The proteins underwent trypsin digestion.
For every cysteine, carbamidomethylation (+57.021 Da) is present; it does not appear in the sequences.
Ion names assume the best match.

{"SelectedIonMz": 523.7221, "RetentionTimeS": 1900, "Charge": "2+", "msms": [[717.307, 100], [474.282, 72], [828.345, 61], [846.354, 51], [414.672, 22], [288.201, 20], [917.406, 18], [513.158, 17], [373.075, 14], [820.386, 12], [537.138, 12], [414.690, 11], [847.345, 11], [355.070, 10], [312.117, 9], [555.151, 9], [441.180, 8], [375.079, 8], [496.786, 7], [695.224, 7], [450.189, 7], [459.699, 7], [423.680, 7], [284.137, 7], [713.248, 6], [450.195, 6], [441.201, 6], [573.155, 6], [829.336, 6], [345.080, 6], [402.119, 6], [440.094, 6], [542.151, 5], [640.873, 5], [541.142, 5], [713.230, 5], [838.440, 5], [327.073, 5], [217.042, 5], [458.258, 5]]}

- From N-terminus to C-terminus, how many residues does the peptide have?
  The peptide has 7 residues.

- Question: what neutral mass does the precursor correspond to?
  The value is 1045.430 Da, the product of (m/z − 1.00728) and 2.

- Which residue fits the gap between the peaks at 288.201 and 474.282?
  The peaks are 186.081 apart, matching tryptophan (W) with residue mass 186.079.

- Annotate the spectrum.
  288.201 = y2; 474.282 = y3; 717.307 = y4; 846.354 = y5; 423.680 = y5^2; 917.406 = y6; 573.155 = b4; 828.345 = y5-H2O; 829.336 = y5-NH3; 414.672 = y5-H2O^2; 450.195 = y6-H2O^2; 312.117 = b3-H2O; 555.151 = b4-H2O

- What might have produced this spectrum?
  EAEY(+79.97)WLR, confident

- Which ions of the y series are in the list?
  y2, y3, y4, y5 and y6.

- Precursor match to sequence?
  The calculated m/z equals 523.7208; accordingly, the error equals +2.5 ppm.

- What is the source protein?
  Phosphatidylinositol 4-kinase type 2-beta (PI4K2B, Q8TCG2), residues 265 to 271.

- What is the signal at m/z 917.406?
  mz=917.406; ion=y6; description=the last 6 residues (AEYWLR), charge 1+